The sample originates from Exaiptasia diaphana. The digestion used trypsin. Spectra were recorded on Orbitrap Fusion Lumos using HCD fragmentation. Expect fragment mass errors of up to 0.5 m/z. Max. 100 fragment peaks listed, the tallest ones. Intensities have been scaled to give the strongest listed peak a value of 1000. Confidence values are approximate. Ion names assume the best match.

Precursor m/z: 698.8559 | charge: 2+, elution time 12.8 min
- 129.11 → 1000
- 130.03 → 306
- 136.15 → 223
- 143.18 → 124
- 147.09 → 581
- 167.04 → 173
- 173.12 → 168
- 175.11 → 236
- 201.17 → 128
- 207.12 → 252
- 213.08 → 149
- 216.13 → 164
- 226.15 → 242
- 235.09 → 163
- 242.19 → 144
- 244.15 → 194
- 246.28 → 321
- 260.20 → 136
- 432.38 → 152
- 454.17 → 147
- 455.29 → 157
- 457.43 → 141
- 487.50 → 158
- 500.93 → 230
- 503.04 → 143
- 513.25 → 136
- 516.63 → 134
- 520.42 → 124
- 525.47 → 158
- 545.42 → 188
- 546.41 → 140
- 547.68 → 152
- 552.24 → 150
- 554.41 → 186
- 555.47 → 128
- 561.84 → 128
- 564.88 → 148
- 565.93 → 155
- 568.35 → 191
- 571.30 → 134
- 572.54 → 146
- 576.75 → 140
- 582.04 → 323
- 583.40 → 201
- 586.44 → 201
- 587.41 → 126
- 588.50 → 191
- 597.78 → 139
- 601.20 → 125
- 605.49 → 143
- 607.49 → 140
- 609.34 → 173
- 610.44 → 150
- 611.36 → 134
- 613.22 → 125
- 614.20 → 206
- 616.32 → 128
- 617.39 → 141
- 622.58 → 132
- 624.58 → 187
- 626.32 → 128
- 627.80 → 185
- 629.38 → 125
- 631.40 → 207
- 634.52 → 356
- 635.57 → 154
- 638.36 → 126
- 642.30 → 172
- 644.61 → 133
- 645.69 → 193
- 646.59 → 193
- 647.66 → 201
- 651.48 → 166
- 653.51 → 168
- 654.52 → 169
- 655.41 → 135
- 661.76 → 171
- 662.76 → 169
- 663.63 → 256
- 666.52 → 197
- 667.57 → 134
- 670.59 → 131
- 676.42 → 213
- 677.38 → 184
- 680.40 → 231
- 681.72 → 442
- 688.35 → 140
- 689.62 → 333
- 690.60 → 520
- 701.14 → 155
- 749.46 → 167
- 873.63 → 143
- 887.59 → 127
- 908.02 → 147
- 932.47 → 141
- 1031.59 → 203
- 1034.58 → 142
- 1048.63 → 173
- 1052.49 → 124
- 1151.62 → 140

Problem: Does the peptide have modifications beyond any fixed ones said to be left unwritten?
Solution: No, nothing to report.

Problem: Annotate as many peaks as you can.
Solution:
129.11	y1-H2O
136.15	imm(Y)
147.09	y1
207.12	a2
235.09	b2
246.28	y2
432.38	y4
520.42	b5
582.04	y11^2
631.40	b6-NH3
634.52	y6
635.57	y6 M+1
663.63	y12^2
689.62	prec-H2O^2
749.46	y7
1034.58	b10-H2O
1048.63	y10
1052.49	b10
1151.62	b11

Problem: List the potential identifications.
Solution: AYNGNKDTTSVVK
Assignment confidence: high, 99%

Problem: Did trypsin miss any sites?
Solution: Cleavage did not occur after K6; the total is 1.

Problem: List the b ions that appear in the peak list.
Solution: b2, b5, b10 and b11.